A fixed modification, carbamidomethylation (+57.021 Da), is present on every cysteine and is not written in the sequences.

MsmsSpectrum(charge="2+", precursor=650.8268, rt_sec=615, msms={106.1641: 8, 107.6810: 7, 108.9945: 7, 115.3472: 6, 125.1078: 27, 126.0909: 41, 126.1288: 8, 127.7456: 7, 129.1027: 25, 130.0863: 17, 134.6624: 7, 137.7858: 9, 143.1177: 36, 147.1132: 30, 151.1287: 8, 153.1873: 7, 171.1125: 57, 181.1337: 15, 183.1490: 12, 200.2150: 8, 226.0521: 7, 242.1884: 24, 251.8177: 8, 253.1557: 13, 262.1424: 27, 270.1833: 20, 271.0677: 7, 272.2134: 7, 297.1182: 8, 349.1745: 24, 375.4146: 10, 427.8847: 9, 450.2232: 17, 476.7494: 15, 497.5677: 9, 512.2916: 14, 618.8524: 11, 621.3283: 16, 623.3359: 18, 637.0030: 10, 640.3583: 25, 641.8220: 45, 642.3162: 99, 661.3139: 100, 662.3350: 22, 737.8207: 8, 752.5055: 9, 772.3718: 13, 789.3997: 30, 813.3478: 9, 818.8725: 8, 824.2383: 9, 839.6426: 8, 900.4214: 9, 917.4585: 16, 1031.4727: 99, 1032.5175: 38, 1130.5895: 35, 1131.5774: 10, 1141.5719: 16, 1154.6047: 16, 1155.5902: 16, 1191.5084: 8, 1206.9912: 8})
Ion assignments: {"129.1027": "y1-H2O", "130.0863": "y1-NH3", "143.1177": "a1", "147.1132": "y1", "171.1125": "b1", "242.1884": "a2", "253.1557": "b2-NH3", "262.1424": "y2", "270.1833": "b2", "349.1745": "y3", "450.2232": "y4", "476.7494": "b8²⁺", "512.2916": "b4", "640.3583": "b5", "641.8220": "precursor-H2O²⁺", "642.3162": "precursor-NH3²⁺", "661.3139": "y6", "900.4214": "y8-NH3", "1031.4727": "y9"}
Proposed sequence: (ac)-KVNQQPNTSDK
Estimated confidence: 0.99
Other possibilities: none in contention
Mods: acetylation on the N-terminus | Calculated monoisotopic mass: 1299.6419 Da | Precursor error: -2.2 ppm | Intensity explained: 55% | Order not shown by the fragments: N3-Q4, P6-N7

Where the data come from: Species sampled: Homo sapiens. Proteins were proteolysed with trypsin. These are HCD spectra.